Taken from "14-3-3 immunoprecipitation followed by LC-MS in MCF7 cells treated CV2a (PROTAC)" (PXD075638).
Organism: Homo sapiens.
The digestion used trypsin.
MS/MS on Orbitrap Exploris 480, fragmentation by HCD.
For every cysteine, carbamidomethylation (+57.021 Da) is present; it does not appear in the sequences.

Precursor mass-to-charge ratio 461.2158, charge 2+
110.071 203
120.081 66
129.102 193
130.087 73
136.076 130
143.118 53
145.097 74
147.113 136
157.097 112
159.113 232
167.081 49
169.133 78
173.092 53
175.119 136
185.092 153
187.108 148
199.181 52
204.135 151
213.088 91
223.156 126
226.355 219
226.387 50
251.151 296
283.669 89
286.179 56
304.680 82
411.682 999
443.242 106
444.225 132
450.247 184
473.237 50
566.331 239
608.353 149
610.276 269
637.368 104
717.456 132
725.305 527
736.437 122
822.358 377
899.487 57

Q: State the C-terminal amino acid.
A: The residue is arginine (R).

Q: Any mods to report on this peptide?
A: No.

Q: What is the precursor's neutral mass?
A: 920.417 Da [(m/z − 1.00728) × 2].

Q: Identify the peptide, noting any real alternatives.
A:
- VPDCFQR (almost certain)

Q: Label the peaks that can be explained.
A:
175.119	y1
450.247	y3
610.276	y4
725.305	y5
822.358	y6
411.682	y6++
169.133	a2
185.092	int. PD-CO
213.088	int. PD
120.081	F immonium
Likely co-fragmented peptide: SVVAPPGAPK, charge 2, m/z 461.77; its peaks: y1 147.113, b2 187.108, b3 286.179, y6 566.331, y7 637.368, y8 736.437